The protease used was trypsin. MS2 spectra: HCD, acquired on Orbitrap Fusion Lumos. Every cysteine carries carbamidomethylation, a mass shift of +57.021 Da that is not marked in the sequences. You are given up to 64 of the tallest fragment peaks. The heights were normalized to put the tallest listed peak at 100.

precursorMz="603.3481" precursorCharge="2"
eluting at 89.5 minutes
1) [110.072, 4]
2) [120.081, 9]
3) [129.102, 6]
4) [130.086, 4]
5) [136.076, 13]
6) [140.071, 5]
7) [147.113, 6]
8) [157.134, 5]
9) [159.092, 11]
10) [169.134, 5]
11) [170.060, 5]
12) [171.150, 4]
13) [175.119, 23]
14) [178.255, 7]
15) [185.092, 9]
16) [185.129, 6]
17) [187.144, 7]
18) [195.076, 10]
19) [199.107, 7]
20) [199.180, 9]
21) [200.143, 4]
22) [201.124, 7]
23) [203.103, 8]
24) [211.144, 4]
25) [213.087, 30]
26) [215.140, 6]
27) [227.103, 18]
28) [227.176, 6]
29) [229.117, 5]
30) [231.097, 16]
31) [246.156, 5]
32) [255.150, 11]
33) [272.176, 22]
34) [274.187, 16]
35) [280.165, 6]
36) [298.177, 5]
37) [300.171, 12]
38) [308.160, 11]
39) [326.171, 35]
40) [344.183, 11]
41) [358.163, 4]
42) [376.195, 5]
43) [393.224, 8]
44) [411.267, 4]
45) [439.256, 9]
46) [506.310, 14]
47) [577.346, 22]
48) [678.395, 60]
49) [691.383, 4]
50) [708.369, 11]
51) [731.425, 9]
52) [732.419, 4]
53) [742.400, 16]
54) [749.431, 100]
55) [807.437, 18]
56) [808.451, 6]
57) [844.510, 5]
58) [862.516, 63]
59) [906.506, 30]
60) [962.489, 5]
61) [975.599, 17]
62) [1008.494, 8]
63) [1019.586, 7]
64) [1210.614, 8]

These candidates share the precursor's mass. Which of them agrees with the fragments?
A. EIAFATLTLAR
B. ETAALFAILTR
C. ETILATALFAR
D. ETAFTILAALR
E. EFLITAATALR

Option C. The number of matched b and y ions is 2 for A, 3 for B, 11 for C, 3 for D and 1 for E.

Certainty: near certain
Marked peaks:
y1 +R: 175.119
y2 +A: 246.156
y3 +F: 393.224
y4 +L: 506.310
y5 +A: 577.346
y6 +T: 678.395
y7 +A: 749.431
y8 +L: 862.516
y9 +I: 975.599
b2 +ET: 231.097
b3 +I: 344.183
y3-17: 376.195
y7-18: 731.425
y8-18: 844.510
b2-18: 213.087
b3-18: 326.171
b4-18: 439.256
a2: 203.103
int(LA-28): 157.134
int(LA): 185.129
int(TI-28): 187.144
int(IL-28): 199.180
int(TI): 215.140
int(IL): 227.176
imm. F: 120.081
Further peaks fit a co-eluting peptide: WLVVQEYLR, 2+, precursor 603.34. Ions: b2 300.171, y5 708.369, y6 807.437, y7 906.506, y8 1019.586